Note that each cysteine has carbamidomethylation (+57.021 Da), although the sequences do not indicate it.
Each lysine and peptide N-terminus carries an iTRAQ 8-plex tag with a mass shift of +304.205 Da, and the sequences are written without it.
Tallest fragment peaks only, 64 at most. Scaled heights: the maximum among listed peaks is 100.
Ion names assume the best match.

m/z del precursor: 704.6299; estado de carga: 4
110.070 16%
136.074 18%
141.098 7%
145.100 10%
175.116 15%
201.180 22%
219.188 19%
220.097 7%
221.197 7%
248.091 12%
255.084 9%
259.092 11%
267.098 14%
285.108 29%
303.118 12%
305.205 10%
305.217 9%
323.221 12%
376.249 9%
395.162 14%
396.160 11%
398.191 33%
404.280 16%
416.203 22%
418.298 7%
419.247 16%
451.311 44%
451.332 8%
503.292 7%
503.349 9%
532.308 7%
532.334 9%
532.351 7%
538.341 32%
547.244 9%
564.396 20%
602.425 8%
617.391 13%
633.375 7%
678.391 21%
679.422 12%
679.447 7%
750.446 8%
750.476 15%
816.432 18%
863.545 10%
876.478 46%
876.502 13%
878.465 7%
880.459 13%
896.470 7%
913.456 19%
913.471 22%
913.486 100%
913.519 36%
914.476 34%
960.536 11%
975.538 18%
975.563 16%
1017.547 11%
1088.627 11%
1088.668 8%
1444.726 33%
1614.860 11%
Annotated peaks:
- 110.070: immonium H
- 175.116: y1
- 532.334: b2
- 633.375: b3
- 678.391: y6
- 876.478: b6
- 880.459: y8
- 975.538: b7
- 1088.627: b8
- 1444.726: y14
Peptide: NITAGDVLIGLPSSGVHSN[Deamidated]GFSLVR
P(correct): 85%
Mods: deamidation on N19 | Calculated mass: 2814.5183 Da | Precursor error: -9.9 ppm | Matched intensity: 18% | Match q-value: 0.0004 | Order not fixed by the main ion series: N1-I2, A4-D6, I9-L11, P12-H17, S18-N19, G20-V24

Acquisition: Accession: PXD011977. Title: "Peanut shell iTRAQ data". Source species: Arachis hypogaea. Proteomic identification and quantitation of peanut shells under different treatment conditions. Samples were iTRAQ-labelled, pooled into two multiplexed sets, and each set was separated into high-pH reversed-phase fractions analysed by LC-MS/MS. Sample conditions: run type: fraction series; material: shell; extract: high-pH reversed-phase peptide fraction; itraq channels: mixed treatment conditions. Proteins were subjected to digestion with trypsin. Acquired on TripleTOF 5600.